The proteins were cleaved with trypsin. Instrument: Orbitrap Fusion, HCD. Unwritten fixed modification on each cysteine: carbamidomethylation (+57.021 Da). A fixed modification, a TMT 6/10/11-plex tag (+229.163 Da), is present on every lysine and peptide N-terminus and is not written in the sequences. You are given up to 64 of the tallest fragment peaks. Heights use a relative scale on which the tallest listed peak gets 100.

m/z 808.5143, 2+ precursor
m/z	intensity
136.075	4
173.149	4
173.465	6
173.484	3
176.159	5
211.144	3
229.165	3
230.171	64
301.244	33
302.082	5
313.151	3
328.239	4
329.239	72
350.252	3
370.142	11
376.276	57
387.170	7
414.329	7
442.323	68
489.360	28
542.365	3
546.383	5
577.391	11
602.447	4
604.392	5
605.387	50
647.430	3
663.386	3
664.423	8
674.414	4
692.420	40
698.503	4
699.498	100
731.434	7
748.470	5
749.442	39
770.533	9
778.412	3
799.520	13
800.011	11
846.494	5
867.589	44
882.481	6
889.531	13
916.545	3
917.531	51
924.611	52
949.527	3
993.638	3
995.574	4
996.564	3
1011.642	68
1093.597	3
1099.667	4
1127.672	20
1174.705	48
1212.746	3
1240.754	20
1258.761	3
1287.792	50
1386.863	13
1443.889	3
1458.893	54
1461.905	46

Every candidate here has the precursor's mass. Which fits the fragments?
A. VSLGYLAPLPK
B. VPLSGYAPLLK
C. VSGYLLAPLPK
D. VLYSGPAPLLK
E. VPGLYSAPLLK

Answer: D
Match counts for b and y ions: 6 for A, 11 for B, 6 for C, 19 for D and 11 for E.

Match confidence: confident
Fragment matches: imm(Y) 136.08, internal PL 211.14, intact tag 230.17, a1 301.24, internal SGPA 313.15, b1 329.24, y1 376.28, a2 414.33, b2 442.32, y2 489.36, a3 577.39, y3 602.45, b3 605.39, a4 664.42, b4-H2O 674.41, b4 692.42, y4 699.50, b5-H2O 731.43, b5 749.44, y5 770.53, b6 846.49, y6 867.59, a7 889.53, b7 917.53, y7 924.61, y8-H2O 993.64, y8 1011.64, a9 1099.67, b9 1127.67, y9 1174.71, b10 1240.75, y10 1287.79